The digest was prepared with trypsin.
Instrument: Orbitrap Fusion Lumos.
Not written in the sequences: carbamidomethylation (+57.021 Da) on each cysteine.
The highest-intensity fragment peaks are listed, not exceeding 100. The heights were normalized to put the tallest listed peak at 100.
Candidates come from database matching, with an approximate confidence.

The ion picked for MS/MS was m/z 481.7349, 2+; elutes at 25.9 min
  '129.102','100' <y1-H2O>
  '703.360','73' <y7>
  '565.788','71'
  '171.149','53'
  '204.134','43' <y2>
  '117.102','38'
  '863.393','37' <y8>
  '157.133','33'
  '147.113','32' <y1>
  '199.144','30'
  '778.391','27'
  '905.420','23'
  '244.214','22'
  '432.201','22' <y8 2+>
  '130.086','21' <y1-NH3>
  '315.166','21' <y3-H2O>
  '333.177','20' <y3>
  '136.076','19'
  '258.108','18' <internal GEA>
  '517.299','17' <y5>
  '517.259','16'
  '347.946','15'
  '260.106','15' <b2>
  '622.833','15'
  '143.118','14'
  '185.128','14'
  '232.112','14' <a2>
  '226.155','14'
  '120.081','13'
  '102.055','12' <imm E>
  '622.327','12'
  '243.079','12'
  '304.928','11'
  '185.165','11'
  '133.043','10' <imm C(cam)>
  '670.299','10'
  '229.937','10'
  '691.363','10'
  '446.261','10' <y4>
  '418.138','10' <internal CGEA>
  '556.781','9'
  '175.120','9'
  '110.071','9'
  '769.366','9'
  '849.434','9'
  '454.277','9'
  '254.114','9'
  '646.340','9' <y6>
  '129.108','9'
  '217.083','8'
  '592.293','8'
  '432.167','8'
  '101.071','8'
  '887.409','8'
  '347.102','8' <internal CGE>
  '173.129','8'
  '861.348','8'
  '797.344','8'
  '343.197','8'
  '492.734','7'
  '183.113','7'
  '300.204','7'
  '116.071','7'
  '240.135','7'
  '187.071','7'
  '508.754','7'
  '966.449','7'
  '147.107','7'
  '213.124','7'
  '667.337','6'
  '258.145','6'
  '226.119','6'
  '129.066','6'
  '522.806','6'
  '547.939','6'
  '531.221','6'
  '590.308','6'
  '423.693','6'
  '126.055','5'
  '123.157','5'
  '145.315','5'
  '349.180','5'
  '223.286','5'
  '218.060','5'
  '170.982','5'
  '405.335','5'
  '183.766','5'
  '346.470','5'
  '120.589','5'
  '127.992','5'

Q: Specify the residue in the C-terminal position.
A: The residue is lysine (K).

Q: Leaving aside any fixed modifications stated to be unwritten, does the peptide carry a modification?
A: No, nothing to report.

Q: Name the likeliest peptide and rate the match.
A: VCGEAIEGK (prob. 99%)

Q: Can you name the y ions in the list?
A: y1, y2, y3, y4, y5, y6, y7 and y8.